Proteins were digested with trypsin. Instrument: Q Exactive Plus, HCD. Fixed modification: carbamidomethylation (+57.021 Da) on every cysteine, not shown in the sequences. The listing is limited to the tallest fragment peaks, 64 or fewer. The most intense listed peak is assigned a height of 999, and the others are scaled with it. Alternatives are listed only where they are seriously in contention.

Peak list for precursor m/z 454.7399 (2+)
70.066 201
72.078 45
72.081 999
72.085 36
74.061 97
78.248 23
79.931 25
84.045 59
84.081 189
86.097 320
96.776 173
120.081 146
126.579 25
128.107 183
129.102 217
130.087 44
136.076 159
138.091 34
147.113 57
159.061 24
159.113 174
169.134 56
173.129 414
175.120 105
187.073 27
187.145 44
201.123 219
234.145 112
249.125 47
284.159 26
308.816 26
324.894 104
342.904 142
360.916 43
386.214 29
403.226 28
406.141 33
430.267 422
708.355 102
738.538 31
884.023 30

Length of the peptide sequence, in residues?
Number of residues: 8.

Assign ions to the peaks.
147.113: y1 +K | 234.145: y2 +S | 430.267: y4 +PV | 708.355: y6 +YD | 201.123: b2 +VT | 129.102: y1-H2O | 130.087: y1-NH3 | 173.129: a2 | 284.159: internal-PVS | 70.066: immonium P | 72.081: immonium V | 74.061: immonium T | 84.081: immonium K-NH3 | 136.076: immonium Y

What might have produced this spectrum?
VTYDPVSK, probability 95%